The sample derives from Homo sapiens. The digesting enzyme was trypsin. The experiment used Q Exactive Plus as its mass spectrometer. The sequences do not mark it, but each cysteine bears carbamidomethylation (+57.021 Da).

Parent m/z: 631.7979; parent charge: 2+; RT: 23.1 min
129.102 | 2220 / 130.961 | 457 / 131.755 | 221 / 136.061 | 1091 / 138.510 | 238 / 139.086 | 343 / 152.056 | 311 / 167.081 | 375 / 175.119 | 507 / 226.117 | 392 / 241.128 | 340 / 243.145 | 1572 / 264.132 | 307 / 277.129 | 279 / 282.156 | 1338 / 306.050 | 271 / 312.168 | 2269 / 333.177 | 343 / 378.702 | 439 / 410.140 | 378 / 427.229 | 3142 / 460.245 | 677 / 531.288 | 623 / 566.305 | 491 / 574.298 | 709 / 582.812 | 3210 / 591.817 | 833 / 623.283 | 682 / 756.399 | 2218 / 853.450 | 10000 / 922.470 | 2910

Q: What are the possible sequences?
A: KNS[Phospho]PPQAPSTR
Chance of being right: 0.99

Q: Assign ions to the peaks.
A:
mz,ion
853.450,y8
582.812,prec-H3PO4^2+
427.229,y8^2+
922.470,y9-H3PO4
312.168,b3-H3PO4
756.399,y7
243.145,b2
623.283,prec-NH3^2+
531.288,y5
175.119,y1
378.702,y7^2+
226.117,b2-NH3
410.140,b3